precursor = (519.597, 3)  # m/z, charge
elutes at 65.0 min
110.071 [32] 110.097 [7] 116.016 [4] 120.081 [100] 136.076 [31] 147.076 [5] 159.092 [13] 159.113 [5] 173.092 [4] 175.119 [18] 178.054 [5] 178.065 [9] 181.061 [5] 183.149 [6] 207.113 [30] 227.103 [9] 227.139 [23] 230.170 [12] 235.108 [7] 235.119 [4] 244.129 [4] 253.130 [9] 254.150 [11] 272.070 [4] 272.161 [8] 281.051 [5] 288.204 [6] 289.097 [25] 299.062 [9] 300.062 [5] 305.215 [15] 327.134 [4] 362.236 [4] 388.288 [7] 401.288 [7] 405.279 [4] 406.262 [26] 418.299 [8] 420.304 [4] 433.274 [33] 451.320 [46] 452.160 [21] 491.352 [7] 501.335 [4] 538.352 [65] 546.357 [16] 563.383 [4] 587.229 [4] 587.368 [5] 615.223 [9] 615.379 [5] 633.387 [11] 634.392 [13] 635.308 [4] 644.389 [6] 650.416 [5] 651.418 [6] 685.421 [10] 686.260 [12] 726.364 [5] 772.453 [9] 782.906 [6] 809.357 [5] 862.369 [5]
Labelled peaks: 120.081 = immonium F, 136.076 = immonium Y, 207.113 = internal YA-CO, 235.108 = internal YA, 272.070 = b2-NH3, 289.097 = b2, 305.215 = whole tag, 327.134 = internal YY, 451.320 = y1, 452.160 = b3, 538.352 = y2, 587.229 = a4, 615.223 = b4, 685.421 = y3, 686.260 = b5, 772.453 = y4
Candidates: {"C(+57.02)QYYAVSFSK(+304.21)": "high, 99%"}
Mods: carbamidomethylation on C1 and a TMTpro tag on K10
Molecular formula: C65[13C]7H106N14[15N]2O20S
Monoisotopic mass: 1555.7666 Da
Bond coverage: 8 of 9
Source protein: Dipeptidyl peptidase 4 (Dpp4, P28843)
Protein's organism: Mus musculus

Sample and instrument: The study covers Acyrthosiphon pisum and Mus musculus. Sample details: material: tissue membrane protein fraction (pooled TMT mix of six tissues); tmt channels: kidney, heart, brain, liver, brown adipose tissue, white adipose tissue (2 replicates each), tissue mixture; extract: SDC-ACE enriched de-palmitoylated peptides; method: TMTpro labelling, high pH RP fractionation, Orbitrap Exploris 480, HCD; fraction: high pH fraction 04. Digestion was done with trypsin. These are HCD spectra.